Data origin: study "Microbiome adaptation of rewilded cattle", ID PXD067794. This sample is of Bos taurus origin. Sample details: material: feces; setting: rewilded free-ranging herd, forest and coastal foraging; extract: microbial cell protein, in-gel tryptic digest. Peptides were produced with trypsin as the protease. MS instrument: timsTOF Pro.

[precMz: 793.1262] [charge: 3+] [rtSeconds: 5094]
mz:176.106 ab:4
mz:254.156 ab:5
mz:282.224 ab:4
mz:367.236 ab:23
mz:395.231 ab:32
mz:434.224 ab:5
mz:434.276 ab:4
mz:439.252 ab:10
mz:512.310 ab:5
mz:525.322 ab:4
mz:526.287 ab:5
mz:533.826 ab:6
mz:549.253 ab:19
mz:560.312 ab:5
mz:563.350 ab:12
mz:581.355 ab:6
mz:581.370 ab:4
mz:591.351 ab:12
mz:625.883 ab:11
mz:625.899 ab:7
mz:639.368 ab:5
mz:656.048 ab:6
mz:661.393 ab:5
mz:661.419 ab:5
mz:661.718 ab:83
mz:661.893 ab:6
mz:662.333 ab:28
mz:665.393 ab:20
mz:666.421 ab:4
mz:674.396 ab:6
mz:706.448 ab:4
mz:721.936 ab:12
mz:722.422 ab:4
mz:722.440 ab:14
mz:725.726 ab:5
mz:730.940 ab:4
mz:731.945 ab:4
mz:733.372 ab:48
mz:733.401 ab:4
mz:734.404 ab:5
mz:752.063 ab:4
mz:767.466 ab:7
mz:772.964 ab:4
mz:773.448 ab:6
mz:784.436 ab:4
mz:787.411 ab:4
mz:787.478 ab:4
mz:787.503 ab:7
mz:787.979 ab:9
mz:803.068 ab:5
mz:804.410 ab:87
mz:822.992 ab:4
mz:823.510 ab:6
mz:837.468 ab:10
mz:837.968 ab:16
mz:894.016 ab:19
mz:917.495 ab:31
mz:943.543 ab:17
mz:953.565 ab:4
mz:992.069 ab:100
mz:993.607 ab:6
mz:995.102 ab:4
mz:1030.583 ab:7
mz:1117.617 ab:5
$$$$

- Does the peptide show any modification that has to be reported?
  Yes. The peptide carries the following: cyclisation to pyroglutamate on the N-terminus.

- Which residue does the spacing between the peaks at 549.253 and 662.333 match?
  Gap 113.080: leucine or isoleucine (L/I), residue mass 113.084.

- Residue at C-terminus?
  Lysine, K.

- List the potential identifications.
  {"[-17.0265]-QGLLPVLESLKVSILAAIDEASK": "99%"}

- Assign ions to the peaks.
  367.24 is a4; 395.23 is b4; 434.22 is y4; 526.29 is int. PVLES; 549.25 is y5; 581.36 is b11(2+); 591.35 is b6; 639.37 is int. PVLESL; 662.33 is y6; 665.39 is b13-18(2+); 674.40 is b13(2+); 721.94 is b14-18(2+); 722.42 is b14-17(2+); 722.44 is b14-18(2+) isotope; 730.94 is b14(2+); 733.37 is y7; 787.48 is b15(2+); 804.41 is y8; 822.99 is b16(2+); 837.47 is y16(2+); 837.97 is y16(2+) isotope; 894.02 is y17(2+); 917.50 is y9; 943.54 is y18(2+); 992.07 is y19(2+); 1030.58 is y10; 1117.62 is y11

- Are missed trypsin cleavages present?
  1, located after K11.